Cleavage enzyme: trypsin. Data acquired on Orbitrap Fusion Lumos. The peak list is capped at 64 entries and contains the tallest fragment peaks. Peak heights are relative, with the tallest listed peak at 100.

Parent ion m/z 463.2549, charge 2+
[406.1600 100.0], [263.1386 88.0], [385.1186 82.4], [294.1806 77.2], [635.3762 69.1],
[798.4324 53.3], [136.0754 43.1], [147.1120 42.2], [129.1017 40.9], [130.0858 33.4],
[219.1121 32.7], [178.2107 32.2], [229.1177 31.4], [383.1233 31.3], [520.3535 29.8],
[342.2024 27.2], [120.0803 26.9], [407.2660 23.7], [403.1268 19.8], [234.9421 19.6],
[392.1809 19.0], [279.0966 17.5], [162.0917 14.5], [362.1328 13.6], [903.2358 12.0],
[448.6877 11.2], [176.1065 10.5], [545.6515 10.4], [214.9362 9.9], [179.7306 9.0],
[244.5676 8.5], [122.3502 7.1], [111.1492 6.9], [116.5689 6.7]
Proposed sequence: EFELIFK
How sure: 90%
Mods: none
Elemental formula: C46H68N8O12
Calculated mass: 924.4957 Da
Error: -0.5 ppm
Matched intensity: 35%
Backbone bonds with an ion: 4 of 6
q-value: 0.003
Order not fixed by the main ion series: E1-E3
Peak labels: {"F immonium": 120.08, "y1-H2O": 129.10, "y1-NH3": 130.09, "y1": 147.11, "y2": 294.18, "b3": 406.16, "y3": 407.27, "y4": 520.35}